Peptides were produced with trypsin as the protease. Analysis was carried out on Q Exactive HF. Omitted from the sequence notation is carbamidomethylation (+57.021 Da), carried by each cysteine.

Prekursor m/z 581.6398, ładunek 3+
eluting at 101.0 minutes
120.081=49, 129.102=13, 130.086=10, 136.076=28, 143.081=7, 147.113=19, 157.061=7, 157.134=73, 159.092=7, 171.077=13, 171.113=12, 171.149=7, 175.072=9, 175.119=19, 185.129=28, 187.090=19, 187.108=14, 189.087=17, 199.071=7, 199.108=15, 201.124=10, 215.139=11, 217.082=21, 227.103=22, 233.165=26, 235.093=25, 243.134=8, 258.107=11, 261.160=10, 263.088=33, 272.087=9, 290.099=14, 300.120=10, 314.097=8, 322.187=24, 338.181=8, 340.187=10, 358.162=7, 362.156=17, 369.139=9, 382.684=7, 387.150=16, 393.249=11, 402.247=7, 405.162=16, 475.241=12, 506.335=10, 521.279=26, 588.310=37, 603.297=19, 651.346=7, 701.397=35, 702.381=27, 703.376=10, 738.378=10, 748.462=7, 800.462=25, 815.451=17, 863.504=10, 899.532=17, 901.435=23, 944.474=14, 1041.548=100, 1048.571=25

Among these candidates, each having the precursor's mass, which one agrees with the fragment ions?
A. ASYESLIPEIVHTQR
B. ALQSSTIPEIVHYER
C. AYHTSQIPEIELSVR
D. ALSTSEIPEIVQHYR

Choice D, ALSTSEIPEIVQHYR.

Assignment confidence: 0.99
Fragment annotation: 175.119 y1, 338.181 y2, 475.241 y3, 603.297 y4, 815.451 y6, 521.279 y8^2+, 185.129 b2, 1041.548 b10, 703.376 b13^2+, 157.134 a2, 340.187 internal EIP, 405.162 internal STSE, 136.076 Y immonium